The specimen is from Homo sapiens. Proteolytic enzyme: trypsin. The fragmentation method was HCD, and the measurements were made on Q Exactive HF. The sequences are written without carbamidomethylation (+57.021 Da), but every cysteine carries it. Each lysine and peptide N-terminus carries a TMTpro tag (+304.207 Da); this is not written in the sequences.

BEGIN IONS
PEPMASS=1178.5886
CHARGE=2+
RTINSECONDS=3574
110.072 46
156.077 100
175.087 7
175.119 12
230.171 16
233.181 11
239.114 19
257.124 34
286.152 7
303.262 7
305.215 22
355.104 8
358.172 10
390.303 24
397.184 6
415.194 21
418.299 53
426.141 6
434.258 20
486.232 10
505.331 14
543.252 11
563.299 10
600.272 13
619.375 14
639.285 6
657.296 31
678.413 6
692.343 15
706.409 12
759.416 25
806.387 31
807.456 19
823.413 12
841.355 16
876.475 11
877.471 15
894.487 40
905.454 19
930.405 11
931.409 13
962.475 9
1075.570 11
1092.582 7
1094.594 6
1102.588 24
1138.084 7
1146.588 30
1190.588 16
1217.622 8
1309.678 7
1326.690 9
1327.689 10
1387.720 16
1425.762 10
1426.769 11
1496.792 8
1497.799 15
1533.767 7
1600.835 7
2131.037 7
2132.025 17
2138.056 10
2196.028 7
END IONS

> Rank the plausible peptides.
EEENVGIDITEPLYM(+15.99)QR [very strong, 99%]

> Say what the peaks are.
y1 +R 175.119 | y6 823.413 | b1 +E 434.258 | b2 +E 563.299 | b3 +E 692.343 | b4 +N 806.387 | b5 +V 905.454 | b6 +G 962.475 | b7 +I 1075.570 | b8 +D 1190.588 | b11 +ITE 1533.767 | y2-NH3 286.152 | y6-CH4SO 759.416 | y9-CH4SO 1102.588 | y10-CH4SO 1217.622 | y12-CH4SO 1387.720 | y14-CH4SO 1600.835 | p-CH4SO^2 1146.588 | tag ion 305.215

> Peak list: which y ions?
y1 and y6.